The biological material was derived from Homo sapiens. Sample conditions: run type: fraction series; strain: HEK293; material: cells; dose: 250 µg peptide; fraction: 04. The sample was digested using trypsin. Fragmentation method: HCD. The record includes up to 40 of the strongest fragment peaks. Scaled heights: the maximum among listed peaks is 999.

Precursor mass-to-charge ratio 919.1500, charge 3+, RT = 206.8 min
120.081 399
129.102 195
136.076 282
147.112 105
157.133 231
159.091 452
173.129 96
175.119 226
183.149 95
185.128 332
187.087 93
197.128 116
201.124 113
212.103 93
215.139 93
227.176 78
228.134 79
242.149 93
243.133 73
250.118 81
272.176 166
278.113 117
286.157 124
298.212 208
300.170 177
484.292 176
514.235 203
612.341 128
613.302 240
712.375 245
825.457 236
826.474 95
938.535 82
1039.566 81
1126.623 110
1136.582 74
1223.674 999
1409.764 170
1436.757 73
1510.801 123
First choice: AILWLEN(+0.98)YLQTWPSTILVVSHDR (65%); AILWLENYLQ(+0.98)TWPSTILVVSHDR (35%)
From protein: ATP-binding cassette sub-family F member 3 (ABCF3, Q9NUQ8)
Fragment assignments, taking the likeliest candidate:
- 175.119: y1
- 514.235: y4
- 613.302: y5
- 712.375: y6
- 825.457: y7
- 938.535: y8
- 1126.623: y10
- 1223.674: y11
- 612.341: y11^2+
- 1409.764: y12
- 1510.801: y13
- 1136.582: y19^2+
- 185.128: b2
- 298.212: b3
- 484.292: b4
- 157.133: a2
- 197.128: int. TI-H2O
- 215.139: int. TI
- 227.176: int. IL
- 242.149: int. LQ
- 243.133: int. LE
- 272.176: int. LW-CO
- 300.170: int. LW
- 136.076: Imm-Y
- 159.091: Imm-W